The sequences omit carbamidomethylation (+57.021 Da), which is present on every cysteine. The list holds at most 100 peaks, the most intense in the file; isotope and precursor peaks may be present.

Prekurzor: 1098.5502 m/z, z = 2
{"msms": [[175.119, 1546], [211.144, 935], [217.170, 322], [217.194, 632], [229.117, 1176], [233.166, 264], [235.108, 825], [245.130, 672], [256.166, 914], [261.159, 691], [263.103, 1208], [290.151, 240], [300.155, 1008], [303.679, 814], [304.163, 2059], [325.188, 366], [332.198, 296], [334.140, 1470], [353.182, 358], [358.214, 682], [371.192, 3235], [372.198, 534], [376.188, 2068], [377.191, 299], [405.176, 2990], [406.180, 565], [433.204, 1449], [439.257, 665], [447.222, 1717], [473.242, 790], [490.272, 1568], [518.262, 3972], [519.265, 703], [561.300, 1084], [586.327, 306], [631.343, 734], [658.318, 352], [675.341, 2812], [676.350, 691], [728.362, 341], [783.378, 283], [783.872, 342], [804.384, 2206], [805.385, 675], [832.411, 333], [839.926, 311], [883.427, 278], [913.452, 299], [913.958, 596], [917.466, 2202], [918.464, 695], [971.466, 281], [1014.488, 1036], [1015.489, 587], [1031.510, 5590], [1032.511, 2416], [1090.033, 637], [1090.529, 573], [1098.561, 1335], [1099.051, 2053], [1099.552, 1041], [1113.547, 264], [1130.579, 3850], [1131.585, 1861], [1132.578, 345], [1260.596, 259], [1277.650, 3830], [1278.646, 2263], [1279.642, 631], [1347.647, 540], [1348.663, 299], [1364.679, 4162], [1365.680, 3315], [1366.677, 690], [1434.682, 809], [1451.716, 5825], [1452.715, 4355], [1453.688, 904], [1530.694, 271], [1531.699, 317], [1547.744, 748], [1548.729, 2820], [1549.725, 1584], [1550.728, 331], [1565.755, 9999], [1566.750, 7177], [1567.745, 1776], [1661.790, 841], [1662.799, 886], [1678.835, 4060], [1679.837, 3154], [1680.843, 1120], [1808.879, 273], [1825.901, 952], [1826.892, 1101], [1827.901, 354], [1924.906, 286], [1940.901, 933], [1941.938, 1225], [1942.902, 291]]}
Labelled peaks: y1 175.119, y2 304.163, y3 433.204, y4 561.300, y5 675.341, y6 804.384, y7 917.466, y8 1031.510, y9 1130.579, y10 1277.650, y11 1364.679, y12 1451.716, y13 1565.755, y13^2 783.378, y14 1678.835, y14^2 839.926, y15 1825.901, y15^2 913.452, b3 256.166, b4 371.192, b5 518.262, b6 631.343, b8 832.411, y5-NH3 658.318, y8-NH3 1014.488, y9-NH3 1113.547, y11-NH3 1347.647, y12-NH3 1434.682, y13-H2O 1547.744, y13-NH3 1548.729, y14-NH3 1661.790, y15-NH3 1808.879, b4-H2O 353.182, b7-NH3 728.362, p-NH3^2 1090.033, int. ID 229.117, int. FL-CO 233.166, int. SF 235.108, int. FL 261.159, int. DF 263.103, int. AID 300.155, int. IDF 376.188, int. AIDF 447.222, b4 13C 372.198, int. IDF 13C 377.191, b5 13C 519.265, y5 13C 676.350, y13^2 13C 783.872, y6 13C 805.385, y15^2 13C 913.958, y7 13C 918.464, y8-NH3 13C 1015.489, y8 13C 1032.511, p-NH3^2 13C 1090.529, y9 13C 1131.585, y9 13C2 1132.578, y10 13C 1278.646, y10 13C2 1279.642, y11 13C 1365.680, y11 13C2 1366.677, y12 13C 1452.715, y13-NH3 13C 1549.725, y13-NH3 13C2 1550.728, y13 13C 1566.750, y13 13C2 1567.745, y14-NH3 13C 1662.799, y14 13C 1679.837, y14 13C2 1680.843, y15 13C 1826.892, y15 13C2 1827.901
Candidate peptides:
1. AAIDFLNSSFVNLENKEER - 99%
Elemental formula: C96H150N26O33
Mass error: -0.0 ppm
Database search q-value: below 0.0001
Protein's organism: Streptococcus mutans
Neutral mass: 2195.086 Da
Order not shown by the fragments: A1-I3

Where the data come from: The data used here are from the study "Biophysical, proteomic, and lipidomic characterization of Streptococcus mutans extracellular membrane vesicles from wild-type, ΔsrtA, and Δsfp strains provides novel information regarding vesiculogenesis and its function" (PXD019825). Species: Streptococcus mutans serotype C. Conditions of this sample: material: cytoplasmic membrane; medium: Terleckyj defined medium; genotype: wild type. The peptides come from proteins digested with trypsin. Which instrument? Q Exactive HF.